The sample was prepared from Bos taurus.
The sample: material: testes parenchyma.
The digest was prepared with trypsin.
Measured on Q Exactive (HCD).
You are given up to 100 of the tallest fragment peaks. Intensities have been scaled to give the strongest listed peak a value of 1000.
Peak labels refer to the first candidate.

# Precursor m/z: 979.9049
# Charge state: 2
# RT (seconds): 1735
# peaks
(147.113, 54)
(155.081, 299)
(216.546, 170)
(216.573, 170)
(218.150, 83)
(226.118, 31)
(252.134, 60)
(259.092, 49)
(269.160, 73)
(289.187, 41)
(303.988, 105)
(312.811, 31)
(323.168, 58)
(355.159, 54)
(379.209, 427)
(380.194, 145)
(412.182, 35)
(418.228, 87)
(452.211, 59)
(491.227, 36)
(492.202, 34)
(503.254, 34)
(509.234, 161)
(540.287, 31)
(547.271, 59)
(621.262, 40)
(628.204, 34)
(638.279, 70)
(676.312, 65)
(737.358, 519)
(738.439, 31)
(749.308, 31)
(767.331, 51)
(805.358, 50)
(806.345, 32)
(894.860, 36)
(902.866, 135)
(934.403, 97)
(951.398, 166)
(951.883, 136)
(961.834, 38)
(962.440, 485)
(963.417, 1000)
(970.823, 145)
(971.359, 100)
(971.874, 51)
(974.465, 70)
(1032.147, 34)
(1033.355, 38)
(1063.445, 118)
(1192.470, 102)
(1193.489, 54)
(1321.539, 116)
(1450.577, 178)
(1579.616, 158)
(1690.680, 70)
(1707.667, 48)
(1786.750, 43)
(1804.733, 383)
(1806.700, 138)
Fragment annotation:
y1	147.113
b2	155.081
y2	218.150
b3	252.134
y3	289.187
PPQ internal	323.168
PQE internal	355.159
b4	380.194
y4	418.228
PPQE internal	452.211
b5-H2O	491.227
b5-NH3	492.202
b5	509.234
y5	547.271
b6	638.279
y6	676.312
b7-H2O	749.308
b7	767.331
y7	805.358
y15++	902.866
y8	934.403
y16++	951.398
y9	1063.445
y10	1192.470
y11	1321.539
y12	1450.577
y13	1579.616
y14	1707.667
y15	1804.733
Candidate: GPPQEEEEEEEEEEAAK (99%)
Molecular formula: C79H119N19O39
Calculated mass: 1957.7913 Da
Cleavages seen: 16 of 16
Source protein: Hepatoma-derived growth factor (HDGF, Q9XSK7)
Taxon: Bos taurus
Order taken from the database: none